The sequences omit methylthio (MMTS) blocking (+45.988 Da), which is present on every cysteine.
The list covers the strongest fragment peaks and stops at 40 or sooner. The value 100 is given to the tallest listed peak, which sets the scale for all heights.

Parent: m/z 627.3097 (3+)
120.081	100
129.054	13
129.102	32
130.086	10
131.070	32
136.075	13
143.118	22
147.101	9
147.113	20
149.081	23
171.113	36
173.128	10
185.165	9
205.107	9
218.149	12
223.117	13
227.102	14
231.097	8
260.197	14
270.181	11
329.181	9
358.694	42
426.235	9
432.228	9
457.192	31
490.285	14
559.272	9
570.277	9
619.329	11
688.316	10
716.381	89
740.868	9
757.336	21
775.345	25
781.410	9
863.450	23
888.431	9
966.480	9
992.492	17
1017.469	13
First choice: SDKLDESIEFPETEIK
Probability: 0.99
Alternative assignments: none in contention
Elemental formula: C82H130N18O32; Error: -1.4 ppm; Intensity explained: 69%; Bond coverage: 10 of 15; Organism: Marchantia polymorpha; Neutral mass: 1878.907 Da; Residues the ladder does not order: S1-D5, T13-E14
Peak annotations:
| m/z | ion |
|---|---|
| 147.11 | y1 |
| 260.20 | y2 |
| 490.29 | y4 |
| 619.33 | y5 |
| 716.38 | y6 |
| 358.69 | y6^2 |
| 863.45 | y7 |
| 432.23 | y7^2 |
| 992.49 | y8 |
| 559.27 | b5 |
| 688.32 | b6 |
| 775.35 | b7 |
| 888.43 | b8 |
| 1017.47 | b9 |
| 129.10 | y1-H2O |
| 130.09 | y1-NH3 |
| 426.24 | b4-H2O |
| 757.34 | b7-H2O |
| 227.10 | int. PE |
| 231.10 | int. ET |
| 457.19 | int. PETE |
| 570.28 | int. PETEI |
| 120.08 | imm. F |

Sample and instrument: organism=Marchantia polymorpha. The protein sample was treated with trypsin for digestion. Setup: Orbitrap Exploris 480, HCD.